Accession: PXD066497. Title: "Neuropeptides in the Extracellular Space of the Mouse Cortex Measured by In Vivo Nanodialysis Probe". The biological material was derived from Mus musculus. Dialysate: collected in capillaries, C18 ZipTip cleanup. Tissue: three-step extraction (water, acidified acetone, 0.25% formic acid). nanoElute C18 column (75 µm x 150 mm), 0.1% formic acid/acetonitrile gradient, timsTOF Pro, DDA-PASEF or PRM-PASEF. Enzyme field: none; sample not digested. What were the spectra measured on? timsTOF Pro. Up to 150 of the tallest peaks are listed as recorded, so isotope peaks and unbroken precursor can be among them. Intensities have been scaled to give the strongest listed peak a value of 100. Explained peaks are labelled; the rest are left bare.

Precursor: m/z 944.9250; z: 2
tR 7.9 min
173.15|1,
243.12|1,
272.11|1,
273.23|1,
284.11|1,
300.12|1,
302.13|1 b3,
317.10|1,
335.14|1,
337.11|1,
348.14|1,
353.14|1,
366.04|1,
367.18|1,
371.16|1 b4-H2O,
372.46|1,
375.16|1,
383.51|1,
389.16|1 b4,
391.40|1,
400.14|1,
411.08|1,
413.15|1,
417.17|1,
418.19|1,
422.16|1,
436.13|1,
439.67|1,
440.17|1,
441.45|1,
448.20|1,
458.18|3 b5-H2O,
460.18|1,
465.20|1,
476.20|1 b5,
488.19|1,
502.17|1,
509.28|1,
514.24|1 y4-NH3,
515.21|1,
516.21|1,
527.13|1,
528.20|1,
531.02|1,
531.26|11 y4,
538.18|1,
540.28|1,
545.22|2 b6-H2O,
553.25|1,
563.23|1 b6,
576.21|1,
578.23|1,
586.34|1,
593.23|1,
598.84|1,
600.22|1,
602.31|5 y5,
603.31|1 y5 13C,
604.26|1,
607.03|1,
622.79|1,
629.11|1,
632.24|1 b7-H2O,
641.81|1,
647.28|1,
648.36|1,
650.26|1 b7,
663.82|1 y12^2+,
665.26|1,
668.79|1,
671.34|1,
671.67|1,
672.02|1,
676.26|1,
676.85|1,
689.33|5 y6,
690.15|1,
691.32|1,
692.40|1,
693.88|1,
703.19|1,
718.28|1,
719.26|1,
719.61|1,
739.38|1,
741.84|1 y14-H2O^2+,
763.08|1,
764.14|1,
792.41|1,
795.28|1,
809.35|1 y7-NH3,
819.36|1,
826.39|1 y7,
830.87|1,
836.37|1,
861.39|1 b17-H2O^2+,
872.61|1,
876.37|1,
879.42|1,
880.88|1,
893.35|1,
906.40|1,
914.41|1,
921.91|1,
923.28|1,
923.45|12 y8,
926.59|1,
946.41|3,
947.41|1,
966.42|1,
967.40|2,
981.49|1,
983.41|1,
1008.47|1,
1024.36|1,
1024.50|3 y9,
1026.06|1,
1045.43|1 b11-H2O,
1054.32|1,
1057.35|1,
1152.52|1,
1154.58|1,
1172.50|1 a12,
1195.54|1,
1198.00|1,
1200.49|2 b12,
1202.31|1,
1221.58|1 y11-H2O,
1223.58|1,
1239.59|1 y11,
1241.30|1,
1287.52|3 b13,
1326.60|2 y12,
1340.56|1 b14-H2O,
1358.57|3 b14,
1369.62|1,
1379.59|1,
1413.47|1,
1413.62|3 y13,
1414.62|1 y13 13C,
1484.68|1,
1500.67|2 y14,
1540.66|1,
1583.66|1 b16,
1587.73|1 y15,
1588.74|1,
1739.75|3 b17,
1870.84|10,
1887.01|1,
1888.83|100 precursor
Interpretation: (ac)-STASSSSSQTPHSAPQRM (confidence 0.99)
Molecular formula: C74H121N25O31S; Error: -1.4 ppm; Explained intensity: 72%; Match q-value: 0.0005; Protein: Glucocorticoid-induced transcript 1 protein (Glcci1, Q8K3I9); Location: 2-19